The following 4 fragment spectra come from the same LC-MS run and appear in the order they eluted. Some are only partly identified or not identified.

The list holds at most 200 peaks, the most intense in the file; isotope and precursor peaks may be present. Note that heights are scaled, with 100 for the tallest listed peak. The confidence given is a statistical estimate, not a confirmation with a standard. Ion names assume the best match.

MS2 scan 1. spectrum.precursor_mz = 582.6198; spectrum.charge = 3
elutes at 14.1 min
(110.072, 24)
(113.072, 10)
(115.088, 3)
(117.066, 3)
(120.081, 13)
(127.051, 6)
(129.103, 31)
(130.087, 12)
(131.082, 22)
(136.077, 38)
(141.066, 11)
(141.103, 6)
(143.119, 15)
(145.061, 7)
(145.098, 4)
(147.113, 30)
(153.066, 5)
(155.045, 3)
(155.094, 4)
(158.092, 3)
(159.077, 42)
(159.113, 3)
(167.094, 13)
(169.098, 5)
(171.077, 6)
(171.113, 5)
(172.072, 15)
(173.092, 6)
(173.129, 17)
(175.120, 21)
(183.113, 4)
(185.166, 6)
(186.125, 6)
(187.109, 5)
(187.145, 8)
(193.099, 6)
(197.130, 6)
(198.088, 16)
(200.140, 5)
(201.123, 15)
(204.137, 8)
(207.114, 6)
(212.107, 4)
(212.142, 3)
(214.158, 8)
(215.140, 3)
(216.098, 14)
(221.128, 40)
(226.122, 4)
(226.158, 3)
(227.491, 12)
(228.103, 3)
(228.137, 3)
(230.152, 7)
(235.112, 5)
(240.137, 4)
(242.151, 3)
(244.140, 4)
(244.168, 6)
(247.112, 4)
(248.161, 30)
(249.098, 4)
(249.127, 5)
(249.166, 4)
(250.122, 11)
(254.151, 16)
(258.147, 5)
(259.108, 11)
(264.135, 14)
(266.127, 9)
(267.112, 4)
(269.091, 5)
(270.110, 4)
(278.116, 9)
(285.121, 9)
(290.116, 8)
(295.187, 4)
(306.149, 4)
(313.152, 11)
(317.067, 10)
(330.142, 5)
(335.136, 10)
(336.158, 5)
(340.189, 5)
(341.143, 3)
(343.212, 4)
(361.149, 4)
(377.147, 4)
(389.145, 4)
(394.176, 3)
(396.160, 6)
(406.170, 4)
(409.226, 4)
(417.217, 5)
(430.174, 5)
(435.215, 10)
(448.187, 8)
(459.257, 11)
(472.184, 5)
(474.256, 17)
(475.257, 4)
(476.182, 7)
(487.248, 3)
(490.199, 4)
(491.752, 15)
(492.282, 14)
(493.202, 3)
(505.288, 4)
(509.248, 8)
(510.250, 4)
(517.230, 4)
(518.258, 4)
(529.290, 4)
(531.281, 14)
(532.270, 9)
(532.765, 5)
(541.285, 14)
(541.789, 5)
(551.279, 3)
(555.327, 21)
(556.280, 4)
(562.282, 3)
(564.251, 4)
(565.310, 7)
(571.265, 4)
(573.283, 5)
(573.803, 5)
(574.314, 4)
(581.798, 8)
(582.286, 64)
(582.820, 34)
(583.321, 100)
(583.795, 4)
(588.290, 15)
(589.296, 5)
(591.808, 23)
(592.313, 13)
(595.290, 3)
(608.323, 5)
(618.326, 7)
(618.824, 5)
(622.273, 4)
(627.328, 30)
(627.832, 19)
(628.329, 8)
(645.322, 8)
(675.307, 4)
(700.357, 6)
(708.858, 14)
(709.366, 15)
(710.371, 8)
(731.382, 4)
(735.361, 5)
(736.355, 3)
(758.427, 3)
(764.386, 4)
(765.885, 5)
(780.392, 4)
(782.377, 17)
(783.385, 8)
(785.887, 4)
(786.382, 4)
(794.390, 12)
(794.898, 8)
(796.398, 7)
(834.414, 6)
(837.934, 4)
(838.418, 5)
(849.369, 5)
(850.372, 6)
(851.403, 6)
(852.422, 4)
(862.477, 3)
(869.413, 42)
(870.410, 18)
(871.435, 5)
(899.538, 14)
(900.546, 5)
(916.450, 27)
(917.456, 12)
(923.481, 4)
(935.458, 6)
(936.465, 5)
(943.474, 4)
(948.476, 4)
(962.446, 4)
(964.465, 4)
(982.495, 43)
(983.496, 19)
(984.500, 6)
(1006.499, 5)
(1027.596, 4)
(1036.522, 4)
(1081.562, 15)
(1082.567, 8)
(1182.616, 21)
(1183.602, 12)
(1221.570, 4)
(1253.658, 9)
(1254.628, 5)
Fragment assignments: 147.113: y1, 248.161: y2, 474.256: y4, 782.377: y6, 869.413: y7, 435.215: y7(2+), 982.495: y8, 491.752: y8(2+), 1081.562: y9, 541.285: y9(2+), 1182.616: y10, 591.808: y10(2+), 1253.658: y11, 627.328: y11(2+), 708.858: y12(2+), 765.885: y13(2+), 794.390: y14(2+), 159.077: b2, 216.098: b3, 330.142: b4, 493.202: b5, 564.251: b6, 964.465: b10, 129.103: y1-H2O, 130.087: y1-NH3, 230.152: y2-H2O, 571.265: y5-NH3, 851.403: y7-H2O, 618.326: y11-H2O(2+), 700.357: y12-NH3(2+), 785.887: y14-NH3(2+), 141.066: b2-H2O, 198.088: b3-H2O, 476.182: b5-NH3, 131.082: a2, 117.066: int. SG-CO, 127.051: int. SG-H2O, 145.061: int. SG, 145.098: int. AT-CO, 172.072: int. GN, 173.092: int. AT, 173.129: int. TV-CO, 183.113: int. TV-H2O, 201.123: int. TV, 278.116: int. NY, 335.136: int. GNY, 336.158: int. YAT, 341.143: int. NPE, 396.160: int. SH[+57.0215]N, 406.170: int. GNYA, 509.248: int. ISH[+57.0215]N, 110.072: imm H, 136.077: imm Y, 249.166: y2 M+1, 475.257: y4 M+1, 510.250: int. ISH[+57.0215]N M+1, 541.789: y9(2+) M+1, 592.313: y10(2+) M+1, 618.824: y11-H2O(2+) M+1, 627.832: y11(2+) M+1, 628.329: y11(2+) M+2, 709.366: y12(2+) M+1, 783.385: y6 M+1, 786.382: y14-NH3(2+) M+1, 794.898: y14(2+) M+1, 870.410: y7 M+1, 983.496: y8 M+1, 984.500: y8 M+2, 1082.567: y9 M+1
Top hit: ASGNYATVISH[+57.0215]NPETK
ID confidence: outside chance, 35%
Not ruled out: ASGNYATVISHNPE[+57.0215]TK - outside chance, 35%; something unlisted - outside chance, 30%
Measured neutral mass: 1744.838 Da

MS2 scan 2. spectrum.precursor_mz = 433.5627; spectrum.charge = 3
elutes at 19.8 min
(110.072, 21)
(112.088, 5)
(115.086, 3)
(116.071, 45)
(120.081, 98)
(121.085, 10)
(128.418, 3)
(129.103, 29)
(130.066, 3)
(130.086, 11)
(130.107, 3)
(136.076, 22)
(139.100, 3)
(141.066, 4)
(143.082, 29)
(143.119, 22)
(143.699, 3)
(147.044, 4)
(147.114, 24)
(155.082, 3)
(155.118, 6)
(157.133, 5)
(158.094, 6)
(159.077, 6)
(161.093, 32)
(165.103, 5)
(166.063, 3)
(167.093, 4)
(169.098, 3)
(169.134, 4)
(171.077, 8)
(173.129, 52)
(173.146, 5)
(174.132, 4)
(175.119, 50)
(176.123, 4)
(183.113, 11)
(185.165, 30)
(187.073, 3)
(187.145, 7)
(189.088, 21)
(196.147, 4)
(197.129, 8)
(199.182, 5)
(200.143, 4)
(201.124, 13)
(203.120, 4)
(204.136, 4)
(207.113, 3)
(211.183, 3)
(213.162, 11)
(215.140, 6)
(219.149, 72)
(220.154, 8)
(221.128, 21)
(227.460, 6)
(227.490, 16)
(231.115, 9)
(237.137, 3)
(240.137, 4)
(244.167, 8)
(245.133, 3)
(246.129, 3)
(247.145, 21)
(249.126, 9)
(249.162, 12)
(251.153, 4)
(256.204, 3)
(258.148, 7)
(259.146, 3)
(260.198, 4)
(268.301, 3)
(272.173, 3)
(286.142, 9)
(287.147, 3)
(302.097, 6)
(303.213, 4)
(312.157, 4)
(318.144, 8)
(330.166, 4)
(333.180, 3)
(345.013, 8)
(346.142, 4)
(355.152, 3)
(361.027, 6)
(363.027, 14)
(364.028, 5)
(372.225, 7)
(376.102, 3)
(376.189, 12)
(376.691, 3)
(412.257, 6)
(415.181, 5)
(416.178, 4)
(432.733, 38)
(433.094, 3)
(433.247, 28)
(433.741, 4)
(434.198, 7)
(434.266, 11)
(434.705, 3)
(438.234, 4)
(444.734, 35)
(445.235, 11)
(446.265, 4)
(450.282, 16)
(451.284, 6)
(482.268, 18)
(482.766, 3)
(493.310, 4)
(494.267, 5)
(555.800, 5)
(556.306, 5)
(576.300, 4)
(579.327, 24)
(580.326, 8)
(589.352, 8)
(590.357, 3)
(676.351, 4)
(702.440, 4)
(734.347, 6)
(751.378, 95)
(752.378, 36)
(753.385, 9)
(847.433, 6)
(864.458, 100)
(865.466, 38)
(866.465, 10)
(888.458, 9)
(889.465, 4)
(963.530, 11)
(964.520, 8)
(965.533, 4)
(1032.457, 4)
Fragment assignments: 175.119: y1, 303.213: y2, 450.282: y3, 579.327: y4, 751.378: y5, 376.189: y5(2+), 864.458: y6, 963.530: y7, 482.268: y7(2+), 555.800: y8(2+), 189.088: b2, 158.094: y1-NH3, 734.347: y5-NH3, 847.433: y6-NH3, 171.077: b2-H2O, 318.144: b3-H2O, 161.093: a2, 415.181: int. LD[+57.0215]E, 112.088: imm R-NH3, 120.081: imm F, 121.085: imm F M+1, 176.123: y1 M+1, 376.691: y5(2+) M+1, 451.284: y3 M+1, 482.766: y7(2+) M+1, 556.306: y8(2+) M+1, 580.326: y4 M+1, 752.378: y5 M+1, 753.385: y5 M+2, 865.466: y6 M+1, 866.465: y6 M+2
Top hit: STFVLD[+57.0215]EFKR
ID confidence: favoured, 75%
Not ruled out: something unlisted - outside chance, 25%
Measured neutral mass: 1297.666 Da

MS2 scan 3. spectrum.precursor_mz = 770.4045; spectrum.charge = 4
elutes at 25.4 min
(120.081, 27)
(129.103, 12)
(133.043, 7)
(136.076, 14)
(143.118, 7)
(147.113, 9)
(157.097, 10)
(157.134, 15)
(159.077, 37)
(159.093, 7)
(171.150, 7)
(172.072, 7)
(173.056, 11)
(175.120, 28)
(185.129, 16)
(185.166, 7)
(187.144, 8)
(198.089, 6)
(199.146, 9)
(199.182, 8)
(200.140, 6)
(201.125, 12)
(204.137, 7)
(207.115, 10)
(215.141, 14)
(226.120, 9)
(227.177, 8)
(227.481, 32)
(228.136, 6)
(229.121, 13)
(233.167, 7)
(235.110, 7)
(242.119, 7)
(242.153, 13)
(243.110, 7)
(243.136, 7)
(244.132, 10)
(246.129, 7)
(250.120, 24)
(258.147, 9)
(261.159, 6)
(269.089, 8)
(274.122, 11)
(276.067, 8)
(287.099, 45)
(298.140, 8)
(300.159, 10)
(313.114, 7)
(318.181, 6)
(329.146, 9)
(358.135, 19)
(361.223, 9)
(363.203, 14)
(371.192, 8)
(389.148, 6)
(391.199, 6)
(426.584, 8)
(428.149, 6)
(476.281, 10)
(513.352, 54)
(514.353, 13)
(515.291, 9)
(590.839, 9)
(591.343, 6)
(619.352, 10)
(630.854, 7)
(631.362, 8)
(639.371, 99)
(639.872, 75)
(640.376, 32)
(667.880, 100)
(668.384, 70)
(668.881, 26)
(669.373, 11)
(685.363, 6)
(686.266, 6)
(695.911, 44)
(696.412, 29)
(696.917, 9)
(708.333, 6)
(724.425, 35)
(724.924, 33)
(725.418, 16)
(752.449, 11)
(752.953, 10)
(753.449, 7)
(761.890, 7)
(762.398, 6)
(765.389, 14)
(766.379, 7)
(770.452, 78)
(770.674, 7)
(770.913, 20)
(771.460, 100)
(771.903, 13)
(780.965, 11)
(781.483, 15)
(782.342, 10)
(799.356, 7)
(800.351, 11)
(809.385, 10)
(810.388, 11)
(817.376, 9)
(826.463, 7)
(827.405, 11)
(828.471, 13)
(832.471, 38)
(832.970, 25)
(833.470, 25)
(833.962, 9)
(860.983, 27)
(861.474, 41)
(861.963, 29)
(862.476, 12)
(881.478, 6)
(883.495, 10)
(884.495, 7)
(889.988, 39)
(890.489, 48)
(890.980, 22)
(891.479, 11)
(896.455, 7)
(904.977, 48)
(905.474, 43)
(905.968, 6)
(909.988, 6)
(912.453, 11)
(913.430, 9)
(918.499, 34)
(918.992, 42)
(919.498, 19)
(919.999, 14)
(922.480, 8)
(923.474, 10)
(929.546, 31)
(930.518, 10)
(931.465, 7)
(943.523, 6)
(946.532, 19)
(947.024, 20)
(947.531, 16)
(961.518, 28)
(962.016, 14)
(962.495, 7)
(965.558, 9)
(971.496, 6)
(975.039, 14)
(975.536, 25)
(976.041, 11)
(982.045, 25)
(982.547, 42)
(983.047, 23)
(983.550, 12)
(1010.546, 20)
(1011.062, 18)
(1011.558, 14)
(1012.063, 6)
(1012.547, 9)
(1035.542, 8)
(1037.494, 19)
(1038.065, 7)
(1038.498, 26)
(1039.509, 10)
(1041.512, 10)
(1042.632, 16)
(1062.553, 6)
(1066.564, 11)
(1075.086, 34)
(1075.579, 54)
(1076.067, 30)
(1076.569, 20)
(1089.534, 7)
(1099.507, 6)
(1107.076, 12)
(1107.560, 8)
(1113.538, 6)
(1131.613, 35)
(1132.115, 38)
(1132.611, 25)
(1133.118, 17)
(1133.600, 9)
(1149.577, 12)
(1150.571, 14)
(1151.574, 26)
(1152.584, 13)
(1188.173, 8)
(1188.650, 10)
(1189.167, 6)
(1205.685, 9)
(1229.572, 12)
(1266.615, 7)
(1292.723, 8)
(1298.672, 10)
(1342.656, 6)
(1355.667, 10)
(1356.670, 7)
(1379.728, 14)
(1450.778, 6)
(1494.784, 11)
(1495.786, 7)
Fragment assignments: 175.120: y1, 513.352: y4, 883.495: y7, 619.352: y10(2+), 667.880: y11(2+), 724.425: y12(2+), 780.965: y13(2+), 860.983: y14(2+), 918.499: y15(2+), 975.039: y16(2+), 1010.546: y17(2+), 1075.086: y18(2+), 1131.613: y19(2+), 1188.173: y20(2+), 173.056: b2, 287.099: b3, 358.135: b4, 817.376: b9, 909.988: y15-NH3(2+), 1066.564: y18-NH3(2+), 269.089: b3-H2O, 428.149: b5-NH3, 686.266: b8-H2O, 799.356: b9-H2O, 800.351: b9-NH3, 912.453: b10-H2O, 913.430: b10-NH3, 1089.534: b21-H2O(2+), 243.110: int. GNA, 300.159: int. ALD, 389.148: int. LDC[+57.0215], 133.043: imm C(cam), 514.353: y4 M+1, 668.384: y11(2+) M+1, 668.881: y11(2+) M+2, 724.924: y12(2+) M+1, 884.495: y7 M+1, 975.536: y16(2+) M+1, 976.041: y16(2+) M+2, 1075.579: y18(2+) M+1, 1132.115: y19(2+) M+1, 1132.611: y19(2+) M+2, 1133.118: y19(2+) M+3
Top hit: DGNASGTTLLEALDC[+57.0215]ILPPTRPTD[+57.0215]KPLR
ID confidence: uncertain, 50%
Not ruled out: DGNASGTTLLE[+57.0215]ALDC[+57.0215]ILPPTRPTDKPLR - outside chance, 15%; something unlisted - outside chance, 35%
Measured neutral mass: 3077.589 Da

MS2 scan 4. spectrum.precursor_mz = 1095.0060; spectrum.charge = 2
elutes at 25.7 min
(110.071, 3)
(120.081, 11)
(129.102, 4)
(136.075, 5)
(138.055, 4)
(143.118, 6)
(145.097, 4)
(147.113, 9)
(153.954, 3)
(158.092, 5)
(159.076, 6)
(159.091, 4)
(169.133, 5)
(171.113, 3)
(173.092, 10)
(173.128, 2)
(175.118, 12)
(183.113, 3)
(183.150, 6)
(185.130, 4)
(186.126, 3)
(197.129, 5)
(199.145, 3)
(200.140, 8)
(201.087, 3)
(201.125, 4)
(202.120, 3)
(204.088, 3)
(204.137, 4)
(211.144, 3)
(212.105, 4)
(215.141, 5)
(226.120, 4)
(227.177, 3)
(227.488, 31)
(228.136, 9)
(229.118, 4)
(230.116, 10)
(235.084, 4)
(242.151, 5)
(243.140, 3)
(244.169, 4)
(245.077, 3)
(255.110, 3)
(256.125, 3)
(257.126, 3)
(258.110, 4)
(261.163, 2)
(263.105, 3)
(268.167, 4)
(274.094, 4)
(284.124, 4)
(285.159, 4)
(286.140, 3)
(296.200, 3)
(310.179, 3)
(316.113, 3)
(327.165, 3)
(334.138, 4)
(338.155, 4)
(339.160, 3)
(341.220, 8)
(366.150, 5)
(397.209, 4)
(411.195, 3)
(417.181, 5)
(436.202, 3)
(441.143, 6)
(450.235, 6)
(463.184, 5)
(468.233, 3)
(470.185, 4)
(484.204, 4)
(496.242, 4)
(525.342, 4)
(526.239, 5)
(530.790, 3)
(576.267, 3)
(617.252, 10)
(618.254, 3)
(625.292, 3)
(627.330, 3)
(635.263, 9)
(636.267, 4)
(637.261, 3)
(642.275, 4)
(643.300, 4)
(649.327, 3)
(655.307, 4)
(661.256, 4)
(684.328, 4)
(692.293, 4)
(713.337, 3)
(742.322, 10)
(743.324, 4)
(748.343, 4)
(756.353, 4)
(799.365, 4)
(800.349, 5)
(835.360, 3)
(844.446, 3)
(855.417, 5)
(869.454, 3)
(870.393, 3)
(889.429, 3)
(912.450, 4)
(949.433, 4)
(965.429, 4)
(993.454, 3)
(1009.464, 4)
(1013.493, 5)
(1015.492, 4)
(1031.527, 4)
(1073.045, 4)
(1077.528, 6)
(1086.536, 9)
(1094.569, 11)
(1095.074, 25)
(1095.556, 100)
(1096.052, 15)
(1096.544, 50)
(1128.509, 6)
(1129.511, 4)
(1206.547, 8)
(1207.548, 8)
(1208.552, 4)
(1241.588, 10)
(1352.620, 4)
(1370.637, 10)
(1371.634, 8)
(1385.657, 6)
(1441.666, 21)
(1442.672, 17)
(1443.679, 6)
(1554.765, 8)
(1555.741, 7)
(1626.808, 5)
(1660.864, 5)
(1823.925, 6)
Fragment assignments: 147.113: y1, 310.179: y2, 397.209: y3, 742.322: y6, 855.417: y7, 1128.509: y9, 1241.588: y10, 1370.637: y11, 1441.666: y12, 1554.765: y13, 173.092: b2, 635.263: b6, 748.343: b7, 129.102: y1-H2O, 1352.620: y11-H2O, 417.181: b4-H2O, 617.252: b6-H2O, 145.097: a2, 316.113: int. DEA, 334.138: int. AFD, 463.184: int. AFDE, 120.081: imm F, 136.075: imm Y, 618.254: b6-H2O M+1, 636.267: b6 M+1, 743.324: y6 M+1, 1129.511: y9 M+1, 1371.634: y11 M+1, 1442.672: y12 M+1, 1443.679: y12 M+2
Top hit: TAFDEAIAELD[+57.0215]TLSEESYK
ID confidence: uncertain, 60%
Not ruled out: something unlisted - uncertain, 40%
Measured neutral mass: 2187.997 Da

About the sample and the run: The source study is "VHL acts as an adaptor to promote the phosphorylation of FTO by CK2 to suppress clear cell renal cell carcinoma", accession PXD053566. The sample was obtained from Homo sapiens. The study asks how loss of the VHL E3 ligase drives clear cell renal cell carcinoma, and proposes that VHL binds the m6A demethylase FTO and acts as an adaptor for CK2 phosphorylation of FTO. Two proteomics runs are deposited, likely from interaction or phosphorylation analysis of cultured cells. Peptides separated by nano-LC and analysed on a Q Exactive HF-X with nanospray ESI; full scan m/z 350-1500 at 60000 resolution, top-40 HCD MS/MS at 15000 resolution, NCE 27%. Protease used: trypsin. The data were collected using HCD fragmentation.